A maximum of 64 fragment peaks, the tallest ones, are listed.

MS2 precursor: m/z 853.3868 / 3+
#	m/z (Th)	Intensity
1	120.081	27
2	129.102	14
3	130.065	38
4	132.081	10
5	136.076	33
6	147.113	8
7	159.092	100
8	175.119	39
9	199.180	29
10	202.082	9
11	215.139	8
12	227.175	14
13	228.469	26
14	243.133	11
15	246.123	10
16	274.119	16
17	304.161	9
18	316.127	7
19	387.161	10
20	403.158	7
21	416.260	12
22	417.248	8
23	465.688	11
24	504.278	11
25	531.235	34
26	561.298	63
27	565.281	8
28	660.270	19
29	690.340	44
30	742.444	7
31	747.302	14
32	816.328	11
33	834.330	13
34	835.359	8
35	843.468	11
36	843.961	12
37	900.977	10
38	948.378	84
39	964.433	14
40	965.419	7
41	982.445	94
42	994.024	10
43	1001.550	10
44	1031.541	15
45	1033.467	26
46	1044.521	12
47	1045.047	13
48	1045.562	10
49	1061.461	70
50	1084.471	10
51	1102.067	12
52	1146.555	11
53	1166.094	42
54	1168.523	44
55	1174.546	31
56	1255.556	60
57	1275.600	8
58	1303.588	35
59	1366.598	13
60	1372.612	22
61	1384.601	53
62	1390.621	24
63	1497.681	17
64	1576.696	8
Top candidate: RDDSWSSNLLESWEYEGSLER 99%
Modifications: none; Chemical formula: C110H160N30O41; Share of listed intensity explained: 78%; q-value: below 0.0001; Species: Homo sapiens; Residues whose order the peaks leave open: R1-D3, S4-W5, E14-Y15
Annotated peaks: y1 = 175.119; y2 = 304.161; y3 = 417.248; y4 = 504.278; y5 = 561.298; y6 = 690.340; y8 = 982.445; y9 = 1168.523; y10 = 1255.556; y11 = 1384.601; y12 = 1497.681; b3 = 387.161; b5 = 660.270; b6 = 747.302; b7 = 834.330; b8 = 948.378; b9 = 1061.461; b9 2+ = 531.235; b10 = 1174.546; b11 = 1303.588; b12 = 1390.621; b13 = 1576.696; y8-H2O = 964.433; y8-NH3 = 965.419; y11-H2O = 1366.598; b7-H2O = 816.328; b8-H2O 2+ = 465.688; b12-H2O = 1372.612; a9 = 1033.467; a10 = 1146.555; a11 = 1275.600; internal LL-CO = 199.180; internal SN = 202.082; internal LE-CO = 215.139; internal LL = 227.175; internal LE = 243.133; internal SW-CO = 246.123; internal SW = 274.119; internal WE = 316.127; internal ESW = 403.158; immonium Y = 136.076; immonium W = 159.092

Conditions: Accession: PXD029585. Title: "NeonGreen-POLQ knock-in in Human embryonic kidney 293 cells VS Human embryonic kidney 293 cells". Taxon: Homo sapiens. Recorded for this sample: strain: HEK-293T; material: nuclear extract; extract: mNeonGreen-Trap immunoprecipitation. The peptides come from proteins digested with trypsin. Recorded with HCD fragmentation (instrument: Orbitrap Exploris 480).